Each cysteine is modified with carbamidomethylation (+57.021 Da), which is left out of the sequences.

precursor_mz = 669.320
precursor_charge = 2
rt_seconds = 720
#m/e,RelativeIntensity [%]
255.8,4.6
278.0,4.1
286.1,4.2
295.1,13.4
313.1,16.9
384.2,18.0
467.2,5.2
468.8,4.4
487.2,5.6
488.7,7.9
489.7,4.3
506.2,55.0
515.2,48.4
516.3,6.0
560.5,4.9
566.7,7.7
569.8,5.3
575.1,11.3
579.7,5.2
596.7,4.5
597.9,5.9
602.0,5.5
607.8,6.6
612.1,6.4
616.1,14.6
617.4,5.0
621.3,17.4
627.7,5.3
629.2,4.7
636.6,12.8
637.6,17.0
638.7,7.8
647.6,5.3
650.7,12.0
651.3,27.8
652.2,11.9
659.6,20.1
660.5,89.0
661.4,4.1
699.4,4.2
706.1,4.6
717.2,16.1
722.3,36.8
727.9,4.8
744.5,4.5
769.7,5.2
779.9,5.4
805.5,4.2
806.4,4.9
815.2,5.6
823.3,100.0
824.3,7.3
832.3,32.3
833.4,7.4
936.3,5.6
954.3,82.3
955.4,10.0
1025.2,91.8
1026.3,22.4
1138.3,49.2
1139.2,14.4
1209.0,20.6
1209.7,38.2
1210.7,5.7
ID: KAIAMTTDCNGR (secure)
Chemical formula: C52H92N18O19S2
Monoisotopic mass: 1336.6228 Da
Backbone bonds with an ion: 8 of 11
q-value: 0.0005
From protein: Phosphoribosylformylglycinamidine synthase subunit PurL (purL, A0A2T5IIH5)
Taxon: Trichococcus patagoniensis
Neutral mass: 1336.625 Da
Order not shown by the fragments: C9-R12
What each peak is:
- 506.2: y4+
- 621.3: y5+
- 722.3: y6+
- 823.3: y7+
- 954.3: y8+
- 1025.2: y9+
- 1138.3: y10+
- 569.8: y10++
- 1209.7: y11+
- 313.1: b3+
- 384.2: b4+
- 515.2: b5+
- 616.1: b6+
- 717.2: b7+
- 832.3: b8+
- 936.3: y8-H2O+
- 295.1: b3-H2O+
- 699.4: b7-H2O+
- 815.2: b8-NH3+
- 487.2: a5+
- 660.5: p-H2O++
- 516.3: b5+ isotope
- 824.3: y7+ isotope
- 833.4: b8+ isotope
- 955.4: y8+ isotope
- 1026.3: y9+ isotope
- 1139.2: y10+ isotope
- 1210.7: y11+ isotope

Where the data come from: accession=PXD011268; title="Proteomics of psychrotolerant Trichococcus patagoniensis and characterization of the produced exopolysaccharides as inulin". The biological source of the sample is Trichococcus patagoniensis. Sample details: strain: DSM 18806T; material: cells; treatment: growth at 30 °C; extract: French press lysate, in-gel tryptic digest; fraction: gel slice a. The proteins underwent trypsin digestion. Fragmentation by CID; spectra measured on LTQ Orbitrap. MS2 resolution: low (0.5 m/z tolerance).